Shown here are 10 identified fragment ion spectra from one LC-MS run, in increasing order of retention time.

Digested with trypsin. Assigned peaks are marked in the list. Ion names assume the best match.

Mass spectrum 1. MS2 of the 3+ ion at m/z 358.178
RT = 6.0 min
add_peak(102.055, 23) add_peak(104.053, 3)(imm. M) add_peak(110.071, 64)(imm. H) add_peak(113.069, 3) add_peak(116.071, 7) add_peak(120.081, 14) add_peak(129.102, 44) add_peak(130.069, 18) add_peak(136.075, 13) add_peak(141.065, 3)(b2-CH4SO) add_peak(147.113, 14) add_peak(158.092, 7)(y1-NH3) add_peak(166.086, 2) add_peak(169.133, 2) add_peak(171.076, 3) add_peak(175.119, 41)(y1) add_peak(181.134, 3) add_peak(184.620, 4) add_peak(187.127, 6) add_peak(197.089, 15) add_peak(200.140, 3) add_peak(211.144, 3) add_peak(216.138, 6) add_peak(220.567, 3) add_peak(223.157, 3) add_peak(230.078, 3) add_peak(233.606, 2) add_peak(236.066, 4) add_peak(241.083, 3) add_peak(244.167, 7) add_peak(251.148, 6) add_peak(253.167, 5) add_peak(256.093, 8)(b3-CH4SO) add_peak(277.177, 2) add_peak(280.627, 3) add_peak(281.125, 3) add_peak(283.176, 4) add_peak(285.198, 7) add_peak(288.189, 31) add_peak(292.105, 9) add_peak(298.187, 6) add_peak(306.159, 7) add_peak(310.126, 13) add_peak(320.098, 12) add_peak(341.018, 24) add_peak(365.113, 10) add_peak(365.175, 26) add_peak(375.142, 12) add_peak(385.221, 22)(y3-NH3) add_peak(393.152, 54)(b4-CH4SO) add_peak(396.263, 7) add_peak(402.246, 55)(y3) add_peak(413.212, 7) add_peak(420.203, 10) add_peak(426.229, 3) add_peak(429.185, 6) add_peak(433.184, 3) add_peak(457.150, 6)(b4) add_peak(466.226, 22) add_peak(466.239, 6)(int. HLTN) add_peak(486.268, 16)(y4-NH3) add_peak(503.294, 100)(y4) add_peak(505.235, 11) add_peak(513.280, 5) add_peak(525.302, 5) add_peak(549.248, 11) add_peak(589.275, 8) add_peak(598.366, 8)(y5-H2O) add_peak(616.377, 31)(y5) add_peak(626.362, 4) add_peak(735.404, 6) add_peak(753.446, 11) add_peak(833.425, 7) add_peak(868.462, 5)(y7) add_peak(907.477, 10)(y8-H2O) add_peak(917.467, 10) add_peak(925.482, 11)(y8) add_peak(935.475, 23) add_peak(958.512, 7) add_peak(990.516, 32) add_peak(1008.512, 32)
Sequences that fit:
1. M[Oxidation]GDHLTNLR [99%]
PTMs: oxidation on M1 | Monoisotopic mass: 1071.5131 Da | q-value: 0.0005
Further peaks fit a co-eluting peptide: KGPLEENMR (3+), giving 283.176 = b3, 306.159 = y2, 396.263 = b4, 420.203 = y3, 525.302 = b5, 549.248 = y4

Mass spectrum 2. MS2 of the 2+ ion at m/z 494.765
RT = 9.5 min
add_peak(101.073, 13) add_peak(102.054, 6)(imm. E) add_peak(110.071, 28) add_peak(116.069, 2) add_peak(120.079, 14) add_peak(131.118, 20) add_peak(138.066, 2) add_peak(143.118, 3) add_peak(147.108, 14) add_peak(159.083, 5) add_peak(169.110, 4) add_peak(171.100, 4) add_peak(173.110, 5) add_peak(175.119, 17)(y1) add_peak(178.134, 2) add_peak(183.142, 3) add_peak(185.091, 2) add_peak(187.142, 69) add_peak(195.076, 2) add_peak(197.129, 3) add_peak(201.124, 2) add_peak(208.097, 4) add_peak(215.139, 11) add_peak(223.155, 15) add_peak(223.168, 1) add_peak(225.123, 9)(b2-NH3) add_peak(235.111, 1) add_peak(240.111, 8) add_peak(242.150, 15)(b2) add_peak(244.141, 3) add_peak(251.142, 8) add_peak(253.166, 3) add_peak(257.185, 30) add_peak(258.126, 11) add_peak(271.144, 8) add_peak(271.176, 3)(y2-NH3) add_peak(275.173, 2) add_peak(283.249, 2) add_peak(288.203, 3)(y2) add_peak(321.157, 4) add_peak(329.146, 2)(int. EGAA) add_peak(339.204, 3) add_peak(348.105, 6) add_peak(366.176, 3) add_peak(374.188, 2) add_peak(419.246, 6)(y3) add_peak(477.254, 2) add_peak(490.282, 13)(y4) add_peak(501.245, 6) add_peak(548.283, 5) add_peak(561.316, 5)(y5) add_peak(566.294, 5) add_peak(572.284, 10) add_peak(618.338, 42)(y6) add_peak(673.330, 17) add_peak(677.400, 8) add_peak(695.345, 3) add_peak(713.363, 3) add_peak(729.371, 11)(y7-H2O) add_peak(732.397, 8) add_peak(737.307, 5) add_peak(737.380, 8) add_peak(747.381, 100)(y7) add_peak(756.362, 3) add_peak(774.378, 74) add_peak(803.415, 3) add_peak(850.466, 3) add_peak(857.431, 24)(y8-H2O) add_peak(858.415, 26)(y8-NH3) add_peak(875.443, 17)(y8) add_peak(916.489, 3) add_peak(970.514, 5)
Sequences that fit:
1. IQEGAAMIR [99%]
PTMs: none | Monoisotopic mass: 987.5172 Da | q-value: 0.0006
Further peaks fit a co-eluting peptide: HIDVTFQK (2+), giving 275.173 = y2, 366.176 = b3, 566.294 = b5, 713.363 = b6, 737.380 = y6, 850.466 = y7

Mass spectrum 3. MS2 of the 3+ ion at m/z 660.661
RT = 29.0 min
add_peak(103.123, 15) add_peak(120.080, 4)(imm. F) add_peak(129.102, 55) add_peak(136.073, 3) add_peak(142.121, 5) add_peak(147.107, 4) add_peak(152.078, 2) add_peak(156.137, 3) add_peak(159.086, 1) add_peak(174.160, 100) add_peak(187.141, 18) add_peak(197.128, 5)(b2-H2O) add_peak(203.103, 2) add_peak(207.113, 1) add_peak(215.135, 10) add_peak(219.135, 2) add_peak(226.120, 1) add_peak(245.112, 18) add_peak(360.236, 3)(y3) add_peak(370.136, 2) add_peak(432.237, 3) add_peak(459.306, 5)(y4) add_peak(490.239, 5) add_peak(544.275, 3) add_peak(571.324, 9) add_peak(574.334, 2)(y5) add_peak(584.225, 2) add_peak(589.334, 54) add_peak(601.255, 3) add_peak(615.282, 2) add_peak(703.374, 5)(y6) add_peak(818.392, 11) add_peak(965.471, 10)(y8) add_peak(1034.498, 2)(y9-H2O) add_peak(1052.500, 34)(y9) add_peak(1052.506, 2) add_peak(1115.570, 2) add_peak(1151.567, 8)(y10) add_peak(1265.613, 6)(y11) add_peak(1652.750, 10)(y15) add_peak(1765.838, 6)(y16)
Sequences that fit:
1. ITIDGNTNVSFDEDVGKR [99%]
PTMs: none | Monoisotopic mass: 1978.9596 Da | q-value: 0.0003

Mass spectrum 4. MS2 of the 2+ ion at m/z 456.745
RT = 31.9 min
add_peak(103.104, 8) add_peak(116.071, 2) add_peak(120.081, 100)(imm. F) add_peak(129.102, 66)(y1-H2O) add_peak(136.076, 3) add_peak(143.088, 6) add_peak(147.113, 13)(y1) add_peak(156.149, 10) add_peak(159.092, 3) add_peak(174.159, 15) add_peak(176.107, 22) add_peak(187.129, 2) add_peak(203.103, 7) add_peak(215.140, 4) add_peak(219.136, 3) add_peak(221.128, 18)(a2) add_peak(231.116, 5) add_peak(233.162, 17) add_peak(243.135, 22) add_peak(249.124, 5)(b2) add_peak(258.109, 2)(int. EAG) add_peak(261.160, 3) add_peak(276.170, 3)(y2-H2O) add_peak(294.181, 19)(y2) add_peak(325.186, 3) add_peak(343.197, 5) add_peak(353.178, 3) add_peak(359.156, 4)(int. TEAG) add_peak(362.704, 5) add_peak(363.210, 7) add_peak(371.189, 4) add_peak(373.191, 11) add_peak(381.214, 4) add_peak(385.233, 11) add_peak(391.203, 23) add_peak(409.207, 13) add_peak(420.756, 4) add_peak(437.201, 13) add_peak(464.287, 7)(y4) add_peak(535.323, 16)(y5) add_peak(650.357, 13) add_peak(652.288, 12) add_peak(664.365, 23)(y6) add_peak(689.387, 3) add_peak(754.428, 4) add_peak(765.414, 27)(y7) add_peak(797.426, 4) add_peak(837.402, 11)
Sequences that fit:
1. FTEAGLFK [99%]
PTMs: none | Monoisotopic mass: 911.4753 Da | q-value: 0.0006

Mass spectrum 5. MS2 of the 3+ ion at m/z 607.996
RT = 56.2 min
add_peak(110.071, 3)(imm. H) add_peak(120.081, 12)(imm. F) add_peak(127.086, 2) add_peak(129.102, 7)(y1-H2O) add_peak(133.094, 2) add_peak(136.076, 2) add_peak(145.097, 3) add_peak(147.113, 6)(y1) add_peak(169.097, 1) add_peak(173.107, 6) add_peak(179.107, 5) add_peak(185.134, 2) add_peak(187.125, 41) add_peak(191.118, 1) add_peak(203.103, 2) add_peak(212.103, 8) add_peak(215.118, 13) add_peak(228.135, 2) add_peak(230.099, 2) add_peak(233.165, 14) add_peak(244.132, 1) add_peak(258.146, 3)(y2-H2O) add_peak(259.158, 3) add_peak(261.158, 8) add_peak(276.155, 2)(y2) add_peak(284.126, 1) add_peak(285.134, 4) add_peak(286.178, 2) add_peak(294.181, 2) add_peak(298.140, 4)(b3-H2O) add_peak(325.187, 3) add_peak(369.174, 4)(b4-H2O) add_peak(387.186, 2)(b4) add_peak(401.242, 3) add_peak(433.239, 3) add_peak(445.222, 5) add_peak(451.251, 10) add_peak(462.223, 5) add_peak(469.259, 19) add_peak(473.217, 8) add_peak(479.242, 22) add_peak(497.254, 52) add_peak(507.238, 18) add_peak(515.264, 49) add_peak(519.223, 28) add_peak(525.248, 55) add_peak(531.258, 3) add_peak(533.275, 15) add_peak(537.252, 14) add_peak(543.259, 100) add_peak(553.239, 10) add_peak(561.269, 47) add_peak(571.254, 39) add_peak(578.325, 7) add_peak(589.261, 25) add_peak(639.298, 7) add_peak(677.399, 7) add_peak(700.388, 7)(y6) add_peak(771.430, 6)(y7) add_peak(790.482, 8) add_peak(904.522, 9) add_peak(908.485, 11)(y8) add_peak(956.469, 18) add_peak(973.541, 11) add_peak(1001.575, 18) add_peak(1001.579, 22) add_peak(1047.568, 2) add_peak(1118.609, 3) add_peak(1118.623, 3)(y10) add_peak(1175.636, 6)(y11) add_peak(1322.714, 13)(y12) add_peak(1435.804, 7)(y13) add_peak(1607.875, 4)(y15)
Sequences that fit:
1. DVTAIFGPIHAPDVIEK [90%]
PTMs: none | Monoisotopic mass: 1820.9672 Da | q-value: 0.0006

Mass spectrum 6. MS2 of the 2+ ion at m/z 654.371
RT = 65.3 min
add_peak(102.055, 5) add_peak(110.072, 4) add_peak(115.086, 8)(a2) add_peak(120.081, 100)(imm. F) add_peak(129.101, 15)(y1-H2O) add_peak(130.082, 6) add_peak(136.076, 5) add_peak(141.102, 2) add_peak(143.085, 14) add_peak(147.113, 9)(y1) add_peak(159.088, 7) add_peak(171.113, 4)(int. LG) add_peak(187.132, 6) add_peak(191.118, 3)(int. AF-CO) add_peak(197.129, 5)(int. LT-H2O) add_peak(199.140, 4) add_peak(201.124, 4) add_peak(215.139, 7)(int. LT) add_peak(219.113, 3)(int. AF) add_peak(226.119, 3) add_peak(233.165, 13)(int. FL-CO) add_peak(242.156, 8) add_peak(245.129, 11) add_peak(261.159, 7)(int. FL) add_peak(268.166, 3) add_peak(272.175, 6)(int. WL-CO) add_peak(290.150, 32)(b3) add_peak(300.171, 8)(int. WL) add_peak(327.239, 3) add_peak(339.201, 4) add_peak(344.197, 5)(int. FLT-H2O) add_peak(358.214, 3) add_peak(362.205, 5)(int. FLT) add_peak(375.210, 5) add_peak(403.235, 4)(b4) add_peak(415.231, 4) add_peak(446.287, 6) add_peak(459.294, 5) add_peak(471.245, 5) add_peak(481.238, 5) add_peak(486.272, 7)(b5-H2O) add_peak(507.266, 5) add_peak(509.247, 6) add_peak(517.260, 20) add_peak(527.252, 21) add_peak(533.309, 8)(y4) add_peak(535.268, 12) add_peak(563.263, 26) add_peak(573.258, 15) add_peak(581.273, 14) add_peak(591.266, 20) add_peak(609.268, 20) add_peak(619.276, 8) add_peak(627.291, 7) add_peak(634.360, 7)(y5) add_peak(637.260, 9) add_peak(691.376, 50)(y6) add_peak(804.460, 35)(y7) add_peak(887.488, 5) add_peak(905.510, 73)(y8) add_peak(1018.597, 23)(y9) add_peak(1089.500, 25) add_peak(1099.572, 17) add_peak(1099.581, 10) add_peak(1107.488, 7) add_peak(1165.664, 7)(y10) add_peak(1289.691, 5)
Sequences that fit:
1. AAFLTLGTSWLK [99%]
PTMs: none | Monoisotopic mass: 1306.7285 Da | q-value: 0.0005

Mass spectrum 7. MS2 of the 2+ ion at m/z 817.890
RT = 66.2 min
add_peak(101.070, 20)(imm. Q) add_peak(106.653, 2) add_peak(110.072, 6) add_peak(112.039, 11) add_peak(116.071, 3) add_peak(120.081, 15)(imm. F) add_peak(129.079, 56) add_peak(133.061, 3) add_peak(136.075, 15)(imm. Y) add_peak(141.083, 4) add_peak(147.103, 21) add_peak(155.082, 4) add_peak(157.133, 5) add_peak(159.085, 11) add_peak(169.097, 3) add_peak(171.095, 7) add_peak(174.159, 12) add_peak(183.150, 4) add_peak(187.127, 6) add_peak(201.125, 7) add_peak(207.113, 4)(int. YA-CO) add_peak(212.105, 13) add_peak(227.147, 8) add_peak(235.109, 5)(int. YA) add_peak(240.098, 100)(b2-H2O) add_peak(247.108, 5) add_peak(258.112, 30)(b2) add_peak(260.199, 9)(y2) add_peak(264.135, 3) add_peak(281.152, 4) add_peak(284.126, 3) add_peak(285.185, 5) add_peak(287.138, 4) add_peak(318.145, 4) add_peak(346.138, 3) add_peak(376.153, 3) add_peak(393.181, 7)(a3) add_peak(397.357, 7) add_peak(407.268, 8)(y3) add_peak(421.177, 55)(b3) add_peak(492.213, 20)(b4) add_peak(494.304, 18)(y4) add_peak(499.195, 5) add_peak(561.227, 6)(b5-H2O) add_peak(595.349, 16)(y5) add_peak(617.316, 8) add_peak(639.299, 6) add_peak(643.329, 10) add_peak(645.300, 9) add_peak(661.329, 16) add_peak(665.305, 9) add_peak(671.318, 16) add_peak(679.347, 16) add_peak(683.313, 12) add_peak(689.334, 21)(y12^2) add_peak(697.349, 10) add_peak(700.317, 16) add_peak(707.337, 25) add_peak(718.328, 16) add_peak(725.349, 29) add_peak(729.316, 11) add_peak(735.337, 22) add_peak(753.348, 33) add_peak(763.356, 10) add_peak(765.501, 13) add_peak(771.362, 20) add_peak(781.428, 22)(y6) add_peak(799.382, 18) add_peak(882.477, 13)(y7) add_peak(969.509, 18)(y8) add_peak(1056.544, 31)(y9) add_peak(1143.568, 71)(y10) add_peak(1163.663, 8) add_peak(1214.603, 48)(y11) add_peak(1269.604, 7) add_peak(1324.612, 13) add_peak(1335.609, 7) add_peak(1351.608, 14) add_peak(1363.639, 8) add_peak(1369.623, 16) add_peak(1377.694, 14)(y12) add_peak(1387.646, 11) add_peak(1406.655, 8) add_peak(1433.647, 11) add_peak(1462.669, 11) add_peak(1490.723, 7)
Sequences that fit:
1. [Acetyl]-SQYASSSTWTSFLK [99%]
PTMs: acetylation on the N-terminus | Monoisotopic mass: 1633.7624 Da | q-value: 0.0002

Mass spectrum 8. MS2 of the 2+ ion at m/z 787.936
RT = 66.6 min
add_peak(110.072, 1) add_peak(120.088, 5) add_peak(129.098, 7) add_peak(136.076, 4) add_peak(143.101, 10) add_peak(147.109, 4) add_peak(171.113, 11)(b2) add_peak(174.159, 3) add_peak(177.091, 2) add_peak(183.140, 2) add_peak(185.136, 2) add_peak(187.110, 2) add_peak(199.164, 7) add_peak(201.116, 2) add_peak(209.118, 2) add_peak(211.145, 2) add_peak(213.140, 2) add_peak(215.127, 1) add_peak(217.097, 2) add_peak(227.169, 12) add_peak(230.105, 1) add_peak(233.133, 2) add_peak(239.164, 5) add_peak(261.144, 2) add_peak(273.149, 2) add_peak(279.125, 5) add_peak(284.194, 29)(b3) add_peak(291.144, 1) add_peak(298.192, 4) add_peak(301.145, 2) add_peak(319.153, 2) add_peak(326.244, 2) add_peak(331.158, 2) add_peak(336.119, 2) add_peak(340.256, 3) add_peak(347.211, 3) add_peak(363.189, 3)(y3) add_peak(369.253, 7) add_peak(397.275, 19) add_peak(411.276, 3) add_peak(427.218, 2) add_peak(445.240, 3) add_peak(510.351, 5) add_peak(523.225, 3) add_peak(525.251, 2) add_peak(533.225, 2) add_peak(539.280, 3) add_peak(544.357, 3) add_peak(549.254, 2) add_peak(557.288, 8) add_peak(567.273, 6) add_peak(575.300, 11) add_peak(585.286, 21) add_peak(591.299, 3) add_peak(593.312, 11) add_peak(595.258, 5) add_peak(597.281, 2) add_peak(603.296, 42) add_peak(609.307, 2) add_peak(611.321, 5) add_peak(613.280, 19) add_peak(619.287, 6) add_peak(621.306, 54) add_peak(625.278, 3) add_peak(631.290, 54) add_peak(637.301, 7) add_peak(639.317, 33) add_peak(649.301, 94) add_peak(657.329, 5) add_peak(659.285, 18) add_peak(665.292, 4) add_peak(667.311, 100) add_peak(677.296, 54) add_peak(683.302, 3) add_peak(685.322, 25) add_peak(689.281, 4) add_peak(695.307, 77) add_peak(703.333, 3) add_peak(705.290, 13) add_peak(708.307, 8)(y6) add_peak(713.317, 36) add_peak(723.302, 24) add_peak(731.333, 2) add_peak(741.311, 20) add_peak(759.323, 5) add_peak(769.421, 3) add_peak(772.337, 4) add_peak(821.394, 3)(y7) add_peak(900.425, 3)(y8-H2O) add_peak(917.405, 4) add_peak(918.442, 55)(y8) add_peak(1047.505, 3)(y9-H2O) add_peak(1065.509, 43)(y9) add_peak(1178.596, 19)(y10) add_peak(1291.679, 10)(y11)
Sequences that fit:
1. AVILLFPLSEESEK [99%]
PTMs: none | Monoisotopic mass: 1573.8603 Da | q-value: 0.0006

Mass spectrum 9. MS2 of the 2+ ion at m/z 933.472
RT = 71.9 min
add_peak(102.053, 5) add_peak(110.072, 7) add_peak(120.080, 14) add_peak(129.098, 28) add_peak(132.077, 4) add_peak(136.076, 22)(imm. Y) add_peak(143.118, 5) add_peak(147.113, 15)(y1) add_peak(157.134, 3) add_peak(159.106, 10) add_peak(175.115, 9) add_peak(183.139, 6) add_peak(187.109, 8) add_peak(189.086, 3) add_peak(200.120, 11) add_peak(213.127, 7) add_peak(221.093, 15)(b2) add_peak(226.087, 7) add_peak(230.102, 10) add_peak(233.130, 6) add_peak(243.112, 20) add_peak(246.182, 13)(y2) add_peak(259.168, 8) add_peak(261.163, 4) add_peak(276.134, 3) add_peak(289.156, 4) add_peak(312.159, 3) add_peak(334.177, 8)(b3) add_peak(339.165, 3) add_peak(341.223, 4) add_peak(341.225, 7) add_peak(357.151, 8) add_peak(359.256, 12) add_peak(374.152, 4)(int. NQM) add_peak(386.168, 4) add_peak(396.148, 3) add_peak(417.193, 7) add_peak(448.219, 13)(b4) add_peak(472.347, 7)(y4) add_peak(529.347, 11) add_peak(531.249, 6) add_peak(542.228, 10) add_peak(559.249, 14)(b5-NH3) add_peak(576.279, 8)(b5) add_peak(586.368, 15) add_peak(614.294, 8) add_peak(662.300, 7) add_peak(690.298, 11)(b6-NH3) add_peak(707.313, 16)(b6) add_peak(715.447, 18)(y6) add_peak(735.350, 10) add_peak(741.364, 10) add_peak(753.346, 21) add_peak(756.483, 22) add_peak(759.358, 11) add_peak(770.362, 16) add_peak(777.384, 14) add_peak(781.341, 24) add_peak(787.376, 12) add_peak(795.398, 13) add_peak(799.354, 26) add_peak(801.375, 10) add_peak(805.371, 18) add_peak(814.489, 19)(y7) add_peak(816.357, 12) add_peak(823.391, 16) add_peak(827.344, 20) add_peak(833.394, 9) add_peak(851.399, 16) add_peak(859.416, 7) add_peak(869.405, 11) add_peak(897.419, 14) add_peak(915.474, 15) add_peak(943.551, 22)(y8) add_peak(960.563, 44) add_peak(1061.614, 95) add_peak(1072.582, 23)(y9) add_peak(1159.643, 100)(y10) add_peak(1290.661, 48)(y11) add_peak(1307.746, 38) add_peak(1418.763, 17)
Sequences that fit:
1. YGLNQMSEEVENLLVK [99%]
PTMs: none | Monoisotopic mass: 1864.9241 Da | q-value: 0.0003
Further peaks fit a co-eluting peptide: SSEGAQFVTGFGGIGALLR (2+), giving 529.347 = y5, 960.563 = y10, 1061.614 = y11, 1307.746 = y13

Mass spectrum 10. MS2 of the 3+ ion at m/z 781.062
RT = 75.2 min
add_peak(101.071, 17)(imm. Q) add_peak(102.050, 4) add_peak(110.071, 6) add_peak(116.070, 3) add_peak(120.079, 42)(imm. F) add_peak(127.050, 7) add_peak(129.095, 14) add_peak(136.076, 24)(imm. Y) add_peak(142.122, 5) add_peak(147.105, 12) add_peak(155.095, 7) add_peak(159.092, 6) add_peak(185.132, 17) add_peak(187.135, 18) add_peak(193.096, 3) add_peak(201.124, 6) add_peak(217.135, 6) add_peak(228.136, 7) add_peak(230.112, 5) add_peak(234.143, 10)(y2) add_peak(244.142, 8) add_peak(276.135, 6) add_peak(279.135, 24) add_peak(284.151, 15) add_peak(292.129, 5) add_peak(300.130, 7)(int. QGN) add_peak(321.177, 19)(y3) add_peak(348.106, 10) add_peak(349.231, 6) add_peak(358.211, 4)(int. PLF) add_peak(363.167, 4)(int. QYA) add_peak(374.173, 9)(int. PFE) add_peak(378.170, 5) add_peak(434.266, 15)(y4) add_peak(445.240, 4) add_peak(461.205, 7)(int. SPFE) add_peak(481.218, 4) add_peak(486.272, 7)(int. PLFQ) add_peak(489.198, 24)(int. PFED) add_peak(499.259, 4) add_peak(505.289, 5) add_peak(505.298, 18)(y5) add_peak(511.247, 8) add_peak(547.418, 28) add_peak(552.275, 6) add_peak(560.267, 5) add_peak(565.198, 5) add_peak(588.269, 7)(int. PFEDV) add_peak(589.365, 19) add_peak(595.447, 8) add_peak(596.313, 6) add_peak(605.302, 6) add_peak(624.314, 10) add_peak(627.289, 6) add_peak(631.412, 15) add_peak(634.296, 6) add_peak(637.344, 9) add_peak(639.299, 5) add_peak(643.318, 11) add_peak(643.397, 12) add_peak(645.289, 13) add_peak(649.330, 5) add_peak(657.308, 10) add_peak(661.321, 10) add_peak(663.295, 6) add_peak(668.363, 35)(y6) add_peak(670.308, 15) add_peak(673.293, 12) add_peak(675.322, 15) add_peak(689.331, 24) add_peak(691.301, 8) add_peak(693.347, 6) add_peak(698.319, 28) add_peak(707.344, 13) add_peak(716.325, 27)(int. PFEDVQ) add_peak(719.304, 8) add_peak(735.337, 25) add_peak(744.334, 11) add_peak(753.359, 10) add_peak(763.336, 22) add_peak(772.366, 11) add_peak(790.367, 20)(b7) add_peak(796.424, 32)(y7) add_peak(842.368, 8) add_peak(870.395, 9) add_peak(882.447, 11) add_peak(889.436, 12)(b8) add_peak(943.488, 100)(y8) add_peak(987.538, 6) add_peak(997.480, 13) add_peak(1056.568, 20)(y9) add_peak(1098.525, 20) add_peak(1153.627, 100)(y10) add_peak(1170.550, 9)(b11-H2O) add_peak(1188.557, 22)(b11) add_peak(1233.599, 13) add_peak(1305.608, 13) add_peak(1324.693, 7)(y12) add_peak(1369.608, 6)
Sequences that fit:
1. LTSPFEDVQGNPLFQYALSSK [98%]
PTMs: none | Monoisotopic mass: 2340.1638 Da | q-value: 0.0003